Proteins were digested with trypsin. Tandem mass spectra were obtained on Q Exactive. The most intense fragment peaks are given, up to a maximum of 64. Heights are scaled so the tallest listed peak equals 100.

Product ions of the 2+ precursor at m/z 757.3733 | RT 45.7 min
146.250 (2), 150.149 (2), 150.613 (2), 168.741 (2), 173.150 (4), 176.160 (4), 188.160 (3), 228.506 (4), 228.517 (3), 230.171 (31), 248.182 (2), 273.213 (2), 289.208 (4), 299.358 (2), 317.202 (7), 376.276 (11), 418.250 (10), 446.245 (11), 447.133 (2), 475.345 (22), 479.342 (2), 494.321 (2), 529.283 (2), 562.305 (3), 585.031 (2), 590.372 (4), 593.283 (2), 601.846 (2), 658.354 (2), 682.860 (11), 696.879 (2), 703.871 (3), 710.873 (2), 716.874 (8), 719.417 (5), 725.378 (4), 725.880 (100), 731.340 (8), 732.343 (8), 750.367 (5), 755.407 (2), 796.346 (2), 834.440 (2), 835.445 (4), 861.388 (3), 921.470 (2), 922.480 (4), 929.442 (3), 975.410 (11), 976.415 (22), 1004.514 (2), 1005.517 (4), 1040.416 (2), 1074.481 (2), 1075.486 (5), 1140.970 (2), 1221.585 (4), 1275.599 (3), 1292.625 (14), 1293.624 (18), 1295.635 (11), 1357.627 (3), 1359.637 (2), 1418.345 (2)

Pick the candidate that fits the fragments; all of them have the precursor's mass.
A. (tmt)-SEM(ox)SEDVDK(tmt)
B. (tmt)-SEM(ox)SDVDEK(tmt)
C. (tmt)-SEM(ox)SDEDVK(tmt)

(tmt)-SEM(ox)SDEDVK(tmt), candidate C. Matched b and y ions per candidate: 7 for A, 7 for B and 9 for C.

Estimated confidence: very strong, 99%
Annotated peaks:
  230.171 cleaved tag
  289.208 a1
  317.202 b1
  376.276 y1
  418.250 a2
  446.245 b2
  475.345 y2
  529.283 b3-CH4SO
  590.372 y3
  593.283 b3
  719.417 y4
  725.378 parent-CH4SO 2+
  731.340 b5-CH4SO
  834.440 y5
  921.470 y6
  975.410 b7-CH4SO
  1004.514 y7-CH4SO
  1074.481 b8-CH4SO